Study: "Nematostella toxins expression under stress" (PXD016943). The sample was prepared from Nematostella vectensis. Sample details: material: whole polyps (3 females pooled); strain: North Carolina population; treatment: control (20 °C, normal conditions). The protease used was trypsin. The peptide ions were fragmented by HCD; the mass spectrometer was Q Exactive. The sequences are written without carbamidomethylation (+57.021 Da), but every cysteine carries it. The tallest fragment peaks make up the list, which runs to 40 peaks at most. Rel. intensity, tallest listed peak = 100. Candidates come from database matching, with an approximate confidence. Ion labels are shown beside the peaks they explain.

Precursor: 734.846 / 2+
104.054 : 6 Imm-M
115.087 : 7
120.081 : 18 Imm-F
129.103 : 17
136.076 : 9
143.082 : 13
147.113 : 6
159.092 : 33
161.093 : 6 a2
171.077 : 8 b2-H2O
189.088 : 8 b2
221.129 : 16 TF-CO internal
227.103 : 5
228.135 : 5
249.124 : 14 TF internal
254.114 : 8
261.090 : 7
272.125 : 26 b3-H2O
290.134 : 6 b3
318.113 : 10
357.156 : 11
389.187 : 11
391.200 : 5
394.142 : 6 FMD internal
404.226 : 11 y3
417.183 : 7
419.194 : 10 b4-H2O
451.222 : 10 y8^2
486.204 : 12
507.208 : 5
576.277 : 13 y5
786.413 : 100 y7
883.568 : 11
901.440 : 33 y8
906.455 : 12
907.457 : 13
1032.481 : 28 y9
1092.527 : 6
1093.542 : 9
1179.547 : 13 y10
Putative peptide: TSTFMDPLGDTQR, 0.99
Molecular formula: C61H97N17O23S
Monoisotopic mass: 1467.6664 Da
Intensity explained: 60%
Bond coverage: 7 of 12
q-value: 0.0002
Observed mass: 1467.677 Da
Order taken from the database: T1-S2, P7-L8, G9-D10, T11-R13